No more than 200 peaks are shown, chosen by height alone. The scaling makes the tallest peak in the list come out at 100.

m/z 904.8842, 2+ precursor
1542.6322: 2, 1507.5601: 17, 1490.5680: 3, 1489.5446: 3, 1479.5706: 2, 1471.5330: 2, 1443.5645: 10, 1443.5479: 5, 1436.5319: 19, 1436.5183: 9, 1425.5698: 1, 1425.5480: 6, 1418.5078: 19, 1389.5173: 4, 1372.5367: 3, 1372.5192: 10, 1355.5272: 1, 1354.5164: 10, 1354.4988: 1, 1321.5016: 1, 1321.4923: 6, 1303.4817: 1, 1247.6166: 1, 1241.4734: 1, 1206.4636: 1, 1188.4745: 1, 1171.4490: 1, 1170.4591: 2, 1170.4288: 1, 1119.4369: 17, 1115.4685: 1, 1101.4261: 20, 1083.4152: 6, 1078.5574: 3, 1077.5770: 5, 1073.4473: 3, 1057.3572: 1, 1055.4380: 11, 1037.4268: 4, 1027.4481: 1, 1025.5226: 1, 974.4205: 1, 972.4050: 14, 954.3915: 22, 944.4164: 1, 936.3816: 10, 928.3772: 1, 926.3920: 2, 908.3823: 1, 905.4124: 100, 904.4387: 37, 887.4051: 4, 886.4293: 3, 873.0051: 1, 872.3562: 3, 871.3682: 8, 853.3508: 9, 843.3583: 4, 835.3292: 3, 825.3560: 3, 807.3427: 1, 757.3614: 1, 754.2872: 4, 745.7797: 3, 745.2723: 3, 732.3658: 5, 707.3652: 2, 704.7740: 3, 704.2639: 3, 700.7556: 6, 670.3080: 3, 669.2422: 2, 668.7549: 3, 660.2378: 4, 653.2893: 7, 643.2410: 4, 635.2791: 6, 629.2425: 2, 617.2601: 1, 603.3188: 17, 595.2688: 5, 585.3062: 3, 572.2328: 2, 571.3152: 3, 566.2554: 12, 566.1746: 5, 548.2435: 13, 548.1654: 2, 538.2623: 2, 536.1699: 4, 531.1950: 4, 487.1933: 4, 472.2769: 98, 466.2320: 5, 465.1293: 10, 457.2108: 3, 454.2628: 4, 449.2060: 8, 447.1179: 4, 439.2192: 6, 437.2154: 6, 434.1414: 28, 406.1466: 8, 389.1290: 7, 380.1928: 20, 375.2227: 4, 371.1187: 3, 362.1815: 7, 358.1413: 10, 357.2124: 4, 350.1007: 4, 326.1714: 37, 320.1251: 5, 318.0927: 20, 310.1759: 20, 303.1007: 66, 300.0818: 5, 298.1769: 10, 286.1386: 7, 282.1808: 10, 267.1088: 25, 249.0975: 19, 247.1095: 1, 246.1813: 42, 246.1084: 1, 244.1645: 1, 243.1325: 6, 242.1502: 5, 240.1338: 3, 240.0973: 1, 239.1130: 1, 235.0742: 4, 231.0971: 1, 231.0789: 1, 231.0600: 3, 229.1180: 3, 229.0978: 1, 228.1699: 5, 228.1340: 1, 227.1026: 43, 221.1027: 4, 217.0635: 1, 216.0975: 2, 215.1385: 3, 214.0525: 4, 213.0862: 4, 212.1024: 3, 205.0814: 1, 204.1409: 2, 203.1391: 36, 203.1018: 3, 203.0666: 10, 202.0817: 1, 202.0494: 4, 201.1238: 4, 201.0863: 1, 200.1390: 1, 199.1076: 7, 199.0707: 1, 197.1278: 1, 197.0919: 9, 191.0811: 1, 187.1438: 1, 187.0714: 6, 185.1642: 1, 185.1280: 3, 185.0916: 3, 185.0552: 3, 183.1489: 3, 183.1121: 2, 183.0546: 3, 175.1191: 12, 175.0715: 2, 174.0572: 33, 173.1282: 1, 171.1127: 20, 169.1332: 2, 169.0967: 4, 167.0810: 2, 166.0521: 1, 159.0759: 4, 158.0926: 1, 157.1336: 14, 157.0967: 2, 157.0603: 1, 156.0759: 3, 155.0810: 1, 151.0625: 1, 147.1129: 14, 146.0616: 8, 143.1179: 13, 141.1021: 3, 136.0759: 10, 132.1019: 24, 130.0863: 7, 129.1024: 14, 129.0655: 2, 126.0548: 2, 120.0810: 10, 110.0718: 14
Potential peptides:
  EHLGESW(diox)TM(ox)SDDAVAI (prob. 0.90)
Monoisotopic mass: 1807.7571 Da | Error: -1.8 ppm | Share of listed intensity explained: 30% | Bond coverage: 14 of 15 | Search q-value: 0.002 | Species: Spodoptera frugiperda | Observed mass: 1807.754 Da | Order not fixed by the main ion series: E1-H2
Peaks accounted for:
132.1019 → y1
203.1391 → y2
267.1088 → b2
380.1928 → b3
437.2154 → b4
566.2554 → b5
653.2893 → b6
871.3682 → b7
972.4050 → b8
1119.4369 → b9
1206.4636 → b10
1321.4923 → b11
1436.5319 → b12
1507.5601 → b13
754.2872 → b13 2+
185.1280 → y2-H2O
249.0975 → b2-H2O
362.1815 → b3-H2O
548.2435 → b5-H2O
635.2791 → b6-H2O
853.3508 → b7-H2O
954.3915 → b8-H2O
1055.4380 → b9-CH4SO
1101.4261 → b9-H2O
1188.4745 → b10-H2O
1303.4817 → b11-H2O
1372.5367 → b12-CH4SO
1418.5078 → b12-H2O
1443.5645 → b13-CH4SO
1489.5446 → b13-H2O
745.2723 → b13-H2O 2+
1542.6322 → b14-CH4SO
239.1130 → a2
538.2623 → a5
843.3583 → a7
944.4164 → a8
1479.5706 → a13
242.1502 → AVA internal
286.1386 → DAV internal
300.0818 → SDD-H2O internal
318.0927 → SDD internal
350.1007 → M(ox)SD internal
389.1290 → SDDA internal
465.1293 → M(ox)SDD internal
110.0718 → Imm-H
204.1409 → y2 iso1
745.7797 → b13-H2O 2+ iso1

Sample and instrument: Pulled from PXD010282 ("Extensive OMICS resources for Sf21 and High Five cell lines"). Organisms in this study: Spodoptera frugiperda and Trichoplusia ni. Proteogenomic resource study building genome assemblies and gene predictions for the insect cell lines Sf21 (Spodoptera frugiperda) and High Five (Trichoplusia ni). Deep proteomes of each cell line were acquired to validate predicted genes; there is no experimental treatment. The sample: strain: Sf21; material: cells; extract: tryptic peptides, high pH reversed-phase prefractionated; method: MaxQuant Andromeda peak list, HCD FTMS. Digestion protease: trypsin. These are deconvoluted peaks, so an ion of higher charge, the precursor included, can appear at its 1+ m/z.